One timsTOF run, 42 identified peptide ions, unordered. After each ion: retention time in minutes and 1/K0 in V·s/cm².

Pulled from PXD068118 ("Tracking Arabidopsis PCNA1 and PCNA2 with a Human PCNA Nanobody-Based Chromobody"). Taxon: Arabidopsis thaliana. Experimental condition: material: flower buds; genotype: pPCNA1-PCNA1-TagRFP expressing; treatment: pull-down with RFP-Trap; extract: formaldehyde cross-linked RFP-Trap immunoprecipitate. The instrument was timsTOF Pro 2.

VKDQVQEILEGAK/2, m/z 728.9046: 36.6 min, 1/K0 0.985
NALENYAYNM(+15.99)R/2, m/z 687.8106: 22.9 min, 1/K0 0.957
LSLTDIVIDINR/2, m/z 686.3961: 73.7 min, 1/K0 0.958
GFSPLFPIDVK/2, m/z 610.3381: 70.8 min, 1/K0 0.903
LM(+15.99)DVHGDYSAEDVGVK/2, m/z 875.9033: 36.4 min, 1/K0 1.089
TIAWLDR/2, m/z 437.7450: 40.9 min, 1/K0 0.765
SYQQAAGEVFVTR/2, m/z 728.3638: 33.4 min, 1/K0 0.965
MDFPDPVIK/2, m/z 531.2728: 51.3 min, 1/K0 0.843
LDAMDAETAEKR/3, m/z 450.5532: 15.3 min, 1/K0 0.772
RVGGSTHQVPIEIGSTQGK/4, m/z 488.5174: 21.5 min, 1/K0 0.810
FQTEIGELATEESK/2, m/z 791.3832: 42.0 min, 1/K0 1.010
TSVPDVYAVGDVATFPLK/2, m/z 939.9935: 69.6 min, 1/K0 1.133
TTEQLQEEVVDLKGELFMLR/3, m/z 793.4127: 74.4 min, 1/K0 1.009
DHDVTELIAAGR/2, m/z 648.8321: 34.2 min, 1/K0 0.932
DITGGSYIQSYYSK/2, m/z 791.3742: 38.4 min, 1/K0 1.024
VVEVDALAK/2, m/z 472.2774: 28.0 min, 1/K0 0.821
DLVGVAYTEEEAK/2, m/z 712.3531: 36.1 min, 1/K0 0.994
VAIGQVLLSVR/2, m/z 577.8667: 64.1 min, 1/K0 0.882
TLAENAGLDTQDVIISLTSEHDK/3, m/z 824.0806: 66.9 min, 1/K0 1.028
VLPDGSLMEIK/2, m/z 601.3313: 49.3 min, 1/K0 0.908
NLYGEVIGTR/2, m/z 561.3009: 36.6 min, 1/K0 0.868
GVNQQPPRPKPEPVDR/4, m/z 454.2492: 12.5 min, 1/K0 0.809
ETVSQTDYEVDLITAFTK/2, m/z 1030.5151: 72.9 min, 1/K0 1.182
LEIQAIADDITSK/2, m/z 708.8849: 59.9 min, 1/K0 0.964
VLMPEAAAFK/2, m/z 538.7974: 44.8 min, 1/K0 0.846
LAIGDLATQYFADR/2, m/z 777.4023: 67.3 min, 1/K0 1.017
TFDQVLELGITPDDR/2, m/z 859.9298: 66.0 min, 1/K0 1.063
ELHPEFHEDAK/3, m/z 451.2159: 14.7 min, 1/K0 0.779
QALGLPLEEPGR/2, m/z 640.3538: 48.1 min, 1/K0 0.926
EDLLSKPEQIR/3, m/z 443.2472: 26.8 min, 1/K0 0.777
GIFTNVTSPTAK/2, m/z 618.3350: 36.3 min, 1/K0 0.916
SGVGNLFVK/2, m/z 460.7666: 38.4 min, 1/K0 0.801
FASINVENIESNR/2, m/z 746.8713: 42.1 min, 1/K0 1.000
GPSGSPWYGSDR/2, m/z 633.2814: 21.1 min, 1/K0 0.893
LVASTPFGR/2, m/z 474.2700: 29.8 min, 1/K0 0.796
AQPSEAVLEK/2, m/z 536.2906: 17.1 min, 1/K0 0.853
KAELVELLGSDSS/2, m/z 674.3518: 52.3 min, 1/K0 0.948
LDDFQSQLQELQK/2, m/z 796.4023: 48.5 min, 1/K0 1.030
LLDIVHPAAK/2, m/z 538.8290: 32.3 min, 1/K0 0.872
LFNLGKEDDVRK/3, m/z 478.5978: 24.5 min, 1/K0 0.776
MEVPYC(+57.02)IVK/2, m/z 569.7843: 44.7 min, 1/K0 0.869
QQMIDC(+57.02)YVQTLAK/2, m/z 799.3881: 50.4 min, 1/K0 1.048